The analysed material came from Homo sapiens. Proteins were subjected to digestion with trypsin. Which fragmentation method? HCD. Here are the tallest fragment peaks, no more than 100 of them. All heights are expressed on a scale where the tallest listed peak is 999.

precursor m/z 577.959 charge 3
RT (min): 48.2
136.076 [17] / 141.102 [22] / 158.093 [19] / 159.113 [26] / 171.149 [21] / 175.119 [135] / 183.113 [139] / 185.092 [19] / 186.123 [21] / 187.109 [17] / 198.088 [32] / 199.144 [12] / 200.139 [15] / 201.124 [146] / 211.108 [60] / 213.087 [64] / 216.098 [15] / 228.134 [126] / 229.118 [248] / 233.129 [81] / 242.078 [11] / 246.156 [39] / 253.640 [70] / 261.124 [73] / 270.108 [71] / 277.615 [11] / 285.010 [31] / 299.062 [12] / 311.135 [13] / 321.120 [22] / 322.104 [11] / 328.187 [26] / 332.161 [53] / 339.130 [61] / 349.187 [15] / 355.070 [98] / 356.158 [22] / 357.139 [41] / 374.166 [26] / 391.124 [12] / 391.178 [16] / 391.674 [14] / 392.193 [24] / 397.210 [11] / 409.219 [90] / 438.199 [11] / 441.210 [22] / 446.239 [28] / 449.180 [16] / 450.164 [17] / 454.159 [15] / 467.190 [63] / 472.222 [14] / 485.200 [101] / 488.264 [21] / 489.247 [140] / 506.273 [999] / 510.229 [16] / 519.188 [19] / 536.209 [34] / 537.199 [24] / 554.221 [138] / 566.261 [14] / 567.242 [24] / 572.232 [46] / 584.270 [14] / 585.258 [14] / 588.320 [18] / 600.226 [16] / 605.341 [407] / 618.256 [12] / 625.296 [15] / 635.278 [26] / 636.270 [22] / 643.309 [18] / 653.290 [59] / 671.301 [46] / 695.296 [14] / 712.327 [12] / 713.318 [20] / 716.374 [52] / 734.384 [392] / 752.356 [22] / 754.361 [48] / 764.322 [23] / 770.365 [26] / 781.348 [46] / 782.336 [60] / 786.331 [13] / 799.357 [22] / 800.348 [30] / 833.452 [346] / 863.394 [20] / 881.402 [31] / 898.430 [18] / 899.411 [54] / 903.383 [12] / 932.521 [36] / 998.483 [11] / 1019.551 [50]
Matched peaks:
175.119  y1
246.156  y2
409.219  y3
506.273  y4
253.640  y4 2+
605.341  y5
734.384  y6
833.452  y7
932.521  y8
1019.551  y9
228.134  b2
584.270  b6
800.348  b8
899.411  b9
998.483  b10
158.093  y1-NH3
392.193  y3-NH3
488.264  y4-H2O
489.247  y4-NH3
588.320  y5-NH3
716.374  y6-H2O
211.108  b2-NH3
566.261  b6-H2O
567.242  b6-NH3
695.296  b7-H2O
782.336  b8-H2O
881.402  b9-H2O
200.139  a2
159.113  internal SV-CO
171.149  internal VV-CO
185.092  internal PD-CO
187.109  internal SV
199.144  internal VV
201.124  internal VE-CO
213.087  internal PD
229.118  internal VE
233.129  internal PY-CO
261.124  internal PY
270.108  internal PDG
328.187  internal VVE
332.161  internal PYA
357.139  internal PDGS
136.076  imm Y
Ranked matches:
1. INPDGSQ[Deamidated]SVVEVPYAR - 0.55
2. INPDGSQSVVEVPYAR picked at isotope +1 - 0.35
3. IN[Deamidated]PDGSQSVVEVPYAR - 0.10